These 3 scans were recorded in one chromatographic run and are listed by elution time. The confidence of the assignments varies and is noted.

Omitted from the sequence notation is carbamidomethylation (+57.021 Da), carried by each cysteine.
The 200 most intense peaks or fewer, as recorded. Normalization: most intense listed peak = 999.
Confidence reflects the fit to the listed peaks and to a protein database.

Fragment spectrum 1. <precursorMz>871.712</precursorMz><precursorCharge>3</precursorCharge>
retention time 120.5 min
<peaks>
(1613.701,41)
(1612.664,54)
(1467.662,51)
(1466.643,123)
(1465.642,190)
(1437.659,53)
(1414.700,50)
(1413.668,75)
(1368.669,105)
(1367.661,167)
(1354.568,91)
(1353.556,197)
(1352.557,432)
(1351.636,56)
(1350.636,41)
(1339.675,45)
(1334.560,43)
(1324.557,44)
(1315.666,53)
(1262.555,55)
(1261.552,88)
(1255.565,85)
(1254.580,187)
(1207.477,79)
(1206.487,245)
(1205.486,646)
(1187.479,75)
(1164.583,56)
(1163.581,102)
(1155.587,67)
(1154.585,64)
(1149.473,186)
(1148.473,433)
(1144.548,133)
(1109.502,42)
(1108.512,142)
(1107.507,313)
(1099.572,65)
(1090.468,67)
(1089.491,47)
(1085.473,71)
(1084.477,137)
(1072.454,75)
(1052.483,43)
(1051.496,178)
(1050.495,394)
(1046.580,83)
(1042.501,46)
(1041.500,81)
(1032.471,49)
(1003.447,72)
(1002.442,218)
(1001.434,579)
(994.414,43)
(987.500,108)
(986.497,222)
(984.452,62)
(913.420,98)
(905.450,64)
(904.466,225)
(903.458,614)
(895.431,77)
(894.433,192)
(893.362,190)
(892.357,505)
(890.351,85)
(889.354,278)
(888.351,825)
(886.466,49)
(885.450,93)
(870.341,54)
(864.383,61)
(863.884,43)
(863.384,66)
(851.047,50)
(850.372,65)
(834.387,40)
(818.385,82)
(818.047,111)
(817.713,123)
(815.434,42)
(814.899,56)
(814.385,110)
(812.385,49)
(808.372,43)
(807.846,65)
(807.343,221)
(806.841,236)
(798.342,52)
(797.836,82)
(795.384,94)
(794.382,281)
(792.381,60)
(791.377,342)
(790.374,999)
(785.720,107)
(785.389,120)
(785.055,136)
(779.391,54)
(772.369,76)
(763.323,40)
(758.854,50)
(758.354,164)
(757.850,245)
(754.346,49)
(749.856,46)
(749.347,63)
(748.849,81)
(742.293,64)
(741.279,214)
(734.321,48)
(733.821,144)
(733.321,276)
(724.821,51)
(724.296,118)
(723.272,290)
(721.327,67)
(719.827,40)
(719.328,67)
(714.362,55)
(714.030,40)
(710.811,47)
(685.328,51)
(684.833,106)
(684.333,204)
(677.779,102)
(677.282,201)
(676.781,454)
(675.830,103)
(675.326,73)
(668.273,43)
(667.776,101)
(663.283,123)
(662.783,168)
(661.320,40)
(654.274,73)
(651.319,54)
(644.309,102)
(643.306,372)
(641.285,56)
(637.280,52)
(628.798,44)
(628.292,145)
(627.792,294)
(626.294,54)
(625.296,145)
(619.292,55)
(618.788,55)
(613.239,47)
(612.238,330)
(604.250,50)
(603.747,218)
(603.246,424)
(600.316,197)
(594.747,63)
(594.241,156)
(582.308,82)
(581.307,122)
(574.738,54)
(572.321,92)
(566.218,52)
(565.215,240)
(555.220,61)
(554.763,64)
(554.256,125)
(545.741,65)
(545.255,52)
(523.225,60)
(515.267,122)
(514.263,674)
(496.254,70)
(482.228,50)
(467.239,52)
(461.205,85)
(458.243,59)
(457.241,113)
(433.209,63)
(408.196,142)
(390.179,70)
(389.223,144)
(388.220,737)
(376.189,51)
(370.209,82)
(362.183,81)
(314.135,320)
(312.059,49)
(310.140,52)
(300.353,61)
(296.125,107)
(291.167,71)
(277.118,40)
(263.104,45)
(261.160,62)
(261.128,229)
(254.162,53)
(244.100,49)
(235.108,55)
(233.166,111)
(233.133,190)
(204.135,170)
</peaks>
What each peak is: 204.135 is y2 +GK | 291.167 is y3 +S | 388.220 is y4 +P | 555.220 is y5 +S[+79.9663] | 612.238 is y6 +G | 741.279 is y7 +E | 888.351 is y8 +F | 1001.434 is y9 +L | 1148.473 is y10 +M[+15.9949] | 574.738 is y10(2+) | 1261.552 is y11 +L | 312.059 is b3 +SGS[+79.9663] | 565.215 is b5 +PR | 763.323 is b7 +PT | 892.357 is b8 +E | 1090.468 is b10 +PT | 1205.486 is b11 +D | 603.246 is b11(2+) | 1352.557 is b12 +F | 676.781 is b12(2+) | 1465.642 is b13 +L | 733.321 is b13(2+) | 1612.664 is b14 +M[+15.9949] | 806.841 is b14(2+) | 863.384 is b15(2+) +L | 370.209 is y4-18 | 457.241 is y5-98 | 514.263 is y6-98 | 643.306 is y7-98 | 723.272 is y7-18 | 790.374 is y8-98 | 903.458 is y9-98 | 1050.495 is y10-98 | 1084.477 is y10-64 | 1163.581 is y11-98 | 812.385 is y15-98(2+) | 467.239 is b5-98 | 794.382 is b8-98 | 1072.454 is b10-18 | 1107.507 is b11-98 | 1187.479 is b11-18 | 554.256 is b11-98(2+) | 594.241 is b11-18(2+) | 1254.580 is b12-98 | 627.792 is b12-98(2+) | 667.776 is b12-18(2+) | 1367.661 is b13-98 | 684.333 is b13-98(2+) | 757.850 is b14-98(2+) | 797.836 is b14-18(2+) | 1324.557 is a12 | 850.372 is precursor-64(3+) | 233.133 is int. LM[+15.9949]-28 | 233.166 is int. FL-28 | 235.108 is int. DF-28 | 254.162 is int. PR | 261.128 is int. LM[+15.9949] | 261.160 is int. FL | 263.104 is int. DF | 277.118 is int. FE | 296.125 is int. PTD-18 | 314.135 is int. PTD | 376.189 is int. DFL | 408.196 is int. FLM[+15.9949] | 461.205 is int. PTDF | 523.225 is int. DFLM[+15.9949] | 581.307 is int. PRPTE | 721.327 is int. PTDFLM[+15.9949] | 389.223 is y4 isotope | 458.243 is y5-98 isotope | 515.267 is y6-98 isotope | 554.763 is b11-98(2+) isotope | 566.218 is b5 isotope | 582.308 is int. PRPTE isotope | 594.747 is b11-18(2+) isotope | 603.747 is b11(2+) isotope | 604.250 is b11(2+) 2nd isotope | 613.239 is y6 isotope | 628.292 is b12-98(2+) isotope | 628.798 is b12-98(2+) 2nd isotope | 644.309 is y7-98 isotope | 668.273 is b12-18(2+) isotope | 677.282 is b12(2+) isotope | 677.779 is b12(2+) 2nd isotope | 684.833 is b13-98(2+) isotope | 685.328 is b13-98(2+) 2nd isotope | 733.821 is b13(2+) isotope | 734.321 is b13(2+) 2nd isotope | 758.354 is b14-98(2+) isotope | 758.854 is b14-98(2+) 2nd isotope | 791.377 is y8-98 isotope | 792.381 is y8-98 2nd isotope | 795.384 is b8-98 isotope | 798.342 is b14-18(2+) isotope | 807.343 is b14(2+) isotope | 807.846 is b14(2+) 2nd isotope | 863.884 is b15(2+) isotope | 864.383 is b15(2+) 2nd isotope | 889.354 is y8 isotope | 890.351 is y8 2nd isotope | 893.362 is b8 isotope | 904.466 is y9-98 isotope | 1002.442 is y9 isotope | 1003.447 is y9 2nd isotope | 1051.496 is y10-98 isotope | 1085.473 is y10-64 isotope | 1108.512 is b11-98 isotope | 1149.473 is y10 isotope | 1164.583 is y11-98 isotope | 1206.487 is b11 isotope | 1262.555 is y11 isotope | 1353.556 is b12 isotope | 1354.568 is b12 2nd isotope | 1368.669 is b13-98 isotope | 1466.643 is b13 isotope
Candidates:
#1 SGS[+79.9663]PRPTEPTDFLM[+15.9949]LFEGS[+79.9663]PSGK (uncertain, 60%)
#2 S[+79.9663]GSPRPTEPTDFLM[+15.9949]LFEGS[+79.9663]PSGK (outside chance, 25%)
The peaks do not settle the modification site.
Protein match: Centrosomal protein of 131 kDa (CEP131, Q9UPN4); Protein positions: 87-109; Species: Homo sapiens

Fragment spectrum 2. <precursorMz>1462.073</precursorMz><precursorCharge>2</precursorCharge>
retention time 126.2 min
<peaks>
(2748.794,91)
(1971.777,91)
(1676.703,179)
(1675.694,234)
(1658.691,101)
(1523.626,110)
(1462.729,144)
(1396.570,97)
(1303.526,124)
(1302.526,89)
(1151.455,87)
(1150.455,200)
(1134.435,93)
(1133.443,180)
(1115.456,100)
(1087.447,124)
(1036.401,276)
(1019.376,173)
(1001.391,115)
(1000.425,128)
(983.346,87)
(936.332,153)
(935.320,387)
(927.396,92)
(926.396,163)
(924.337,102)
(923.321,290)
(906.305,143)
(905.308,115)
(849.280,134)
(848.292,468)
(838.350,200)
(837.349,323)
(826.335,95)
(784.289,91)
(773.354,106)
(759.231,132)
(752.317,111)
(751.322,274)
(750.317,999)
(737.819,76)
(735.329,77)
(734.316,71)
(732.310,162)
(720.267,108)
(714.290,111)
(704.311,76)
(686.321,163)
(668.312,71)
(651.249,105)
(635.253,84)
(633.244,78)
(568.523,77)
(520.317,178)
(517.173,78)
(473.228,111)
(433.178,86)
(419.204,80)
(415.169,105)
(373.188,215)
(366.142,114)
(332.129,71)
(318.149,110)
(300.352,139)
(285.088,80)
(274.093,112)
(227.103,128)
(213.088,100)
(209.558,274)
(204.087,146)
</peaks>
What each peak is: 285.088 is y2 +S[+79.9663]V | 517.173 is y4 +TM | 848.292 is y7 +PSM[+15.9949] | 935.320 is y8 +S | 923.321 is b9 | 1036.401 is b10 +L | 1150.455 is b11 +N | 318.149 is y3-98 | 419.204 is y4-98 | 750.317 is y7-98 | 837.349 is y8-98 | 1000.425 is y9-98 | 1087.447 is y10-98 | 1303.526 is y12-98 | 1675.694 is y15-98 | 759.231 is b8-17 | 905.308 is b9-18 | 906.305 is b9-17 | 1019.376 is b10-17 | 1133.443 is b11-17 | 1971.777 is b18-17 | 332.129 is int. PSM[+15.9949] | 373.188 is int. PFQ | 433.178 is int. PSM[+15.9949]T | 751.322 is y7-98 isotope | 838.350 is y8-98 isotope | 1151.455 is b11 isotope | 1676.703 is y15-98 isotope
Candidates:
#1 DDGEMGGNFLNPFQSESYSPSM[+15.9949]TMS[+79.9663]V (probable, 85%)
#2 something else (outside chance, 15%)
Calculated mass: 2922.1071 Da; Protein match: Single-stranded DNA-binding protein 2 (SSBP2, P81877); Protein positions: 336-361; Species: Homo sapiens

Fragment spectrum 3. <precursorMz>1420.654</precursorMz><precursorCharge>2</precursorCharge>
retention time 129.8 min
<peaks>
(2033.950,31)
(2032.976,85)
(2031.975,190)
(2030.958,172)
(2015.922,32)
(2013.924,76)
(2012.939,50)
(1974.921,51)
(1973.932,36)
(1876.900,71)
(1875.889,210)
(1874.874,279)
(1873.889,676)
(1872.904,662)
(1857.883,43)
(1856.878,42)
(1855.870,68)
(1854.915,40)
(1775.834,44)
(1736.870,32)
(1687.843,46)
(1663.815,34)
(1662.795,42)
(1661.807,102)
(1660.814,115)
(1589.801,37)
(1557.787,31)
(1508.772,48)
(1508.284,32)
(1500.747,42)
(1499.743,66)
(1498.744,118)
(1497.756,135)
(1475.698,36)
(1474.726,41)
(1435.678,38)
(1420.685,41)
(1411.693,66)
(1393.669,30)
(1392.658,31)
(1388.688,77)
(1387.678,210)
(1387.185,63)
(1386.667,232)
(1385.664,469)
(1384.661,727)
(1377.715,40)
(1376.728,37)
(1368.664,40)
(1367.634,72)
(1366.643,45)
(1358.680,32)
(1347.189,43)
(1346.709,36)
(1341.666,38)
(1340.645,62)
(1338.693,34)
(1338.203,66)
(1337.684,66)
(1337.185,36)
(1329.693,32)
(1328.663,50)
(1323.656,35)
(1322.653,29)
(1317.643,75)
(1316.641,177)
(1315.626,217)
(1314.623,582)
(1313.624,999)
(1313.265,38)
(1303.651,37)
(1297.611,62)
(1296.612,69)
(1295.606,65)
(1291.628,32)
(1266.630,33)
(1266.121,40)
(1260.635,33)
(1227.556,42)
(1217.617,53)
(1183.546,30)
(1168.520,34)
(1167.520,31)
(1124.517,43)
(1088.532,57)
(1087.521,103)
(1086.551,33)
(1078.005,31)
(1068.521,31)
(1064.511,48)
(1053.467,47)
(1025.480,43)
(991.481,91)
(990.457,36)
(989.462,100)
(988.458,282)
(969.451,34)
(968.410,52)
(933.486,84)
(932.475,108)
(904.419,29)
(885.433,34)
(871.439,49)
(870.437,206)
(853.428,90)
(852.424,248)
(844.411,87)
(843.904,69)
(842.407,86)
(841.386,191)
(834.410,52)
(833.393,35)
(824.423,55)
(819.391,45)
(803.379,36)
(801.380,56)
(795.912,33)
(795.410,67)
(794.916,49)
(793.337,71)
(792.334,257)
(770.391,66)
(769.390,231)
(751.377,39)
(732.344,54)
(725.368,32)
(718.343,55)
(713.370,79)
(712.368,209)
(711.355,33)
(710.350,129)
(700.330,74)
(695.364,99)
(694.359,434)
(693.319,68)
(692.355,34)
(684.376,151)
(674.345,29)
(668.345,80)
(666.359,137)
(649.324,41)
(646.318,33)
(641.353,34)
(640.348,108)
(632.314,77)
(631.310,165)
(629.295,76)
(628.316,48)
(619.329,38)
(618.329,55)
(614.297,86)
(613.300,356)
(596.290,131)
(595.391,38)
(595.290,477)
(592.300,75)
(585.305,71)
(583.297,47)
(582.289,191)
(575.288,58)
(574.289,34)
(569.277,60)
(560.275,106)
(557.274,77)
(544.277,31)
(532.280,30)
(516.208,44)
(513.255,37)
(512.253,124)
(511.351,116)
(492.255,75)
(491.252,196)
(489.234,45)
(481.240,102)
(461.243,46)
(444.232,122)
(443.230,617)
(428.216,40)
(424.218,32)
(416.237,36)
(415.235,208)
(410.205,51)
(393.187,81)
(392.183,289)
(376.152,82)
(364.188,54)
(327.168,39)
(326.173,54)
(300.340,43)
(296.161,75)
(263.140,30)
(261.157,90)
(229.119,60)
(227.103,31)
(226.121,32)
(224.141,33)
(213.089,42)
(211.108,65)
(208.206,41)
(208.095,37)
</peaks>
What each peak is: 261.157 is y2 +NK | 424.218 is y3 +Y | 481.240 is y4 +G | 582.289 is y5 +T | 710.350 is y6 +Q | 841.386 is y7 +M | 988.458 is y8 +F | 1087.521 is y9 +V | 1313.624 is y11 +PE | 1384.661 is y12 +A | 1497.756 is y13 +I | 1660.814 is y14 +Y | 1775.834 is y15 +D | 1872.904 is y16 +P | 1973.932 is y17 +T | 2030.958 is y18 +G | 296.161 is b3 +[-17.0265]-QLA | 443.230 is b4 +F | 968.410 is b9 | 693.319 is y6-17 | 1295.606 is y11-18 | 1366.643 is y12-18 | 1367.634 is y12-17 | 1855.870 is y16-17 | 2012.939 is y18-18 | 2013.924 is y18-17 | 208.095 is b2-17 | 512.253 is b5-98 | 613.300 is b6-98 | 712.368 is b7-98 | 792.334 is b7-18 | 769.390 is b8-98 | 870.437 is b9-98 | 415.235 is a4 | 211.108 is int. EV-18 | 213.089 is int. PD | 227.103 is int. PE | 229.119 is int. EV | 326.173 is int. PEV | 376.152 is int. PDY | 392.183 is int. DYI | 489.234 is int. PDYI | 560.275 is int. PDYIA | 732.344 is int. PEVFMQ | 393.187 is int. DYI isotope | 416.237 is a4 isotope | 444.232 is b4 isotope | 513.255 is b5-98 isotope | 583.297 is y5 isotope | 711.355 is y6 isotope | 713.370 is b7-98 isotope | 770.391 is b8-98 isotope | 793.337 is b7-18 isotope | 871.439 is b9-98 isotope | 989.462 is y8 isotope | 990.457 is y8 2nd isotope | 1088.532 is y9 isotope | 1296.612 is y11-18 isotope | 1297.611 is y11-18 2nd isotope | 1314.623 is y11 isotope | 1315.626 is y11 2nd isotope | 1385.664 is y12 isotope | 1386.667 is y12 2nd isotope | 1387.678 is y12 3rd isotope | 1661.807 is y14 isotope | 1856.878 is y16-17 isotope | 1857.883 is y16-17 2nd isotope | 1974.921 is y17 isotope | 2031.975 is y18 isotope | 2032.976 is y18 2nd isotope
Candidates:
#1 [-17.0265]-QLAFS[+79.9663]TVGTPDYIAPEVFMQTGYNK (probable, 95%)
#2 [-17.0265]-QLAFST[+79.9663]VGTPDYIAPEVFMQTGYNK (outside chance, 5%)
The peaks do not settle the modification site.
Calculated mass: 2839.2816 Da; Protein match: Serine/threonine-protein kinase 38 (STK38, Q15208); Protein positions: 277-301; Species: Homo sapiens

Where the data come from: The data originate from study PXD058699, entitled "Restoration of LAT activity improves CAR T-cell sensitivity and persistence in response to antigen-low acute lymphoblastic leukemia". The sample originates from Homo sapiens. Proteins were subjected to digestion with trypsin. Instrument: Q Exactive HF-X, HCD.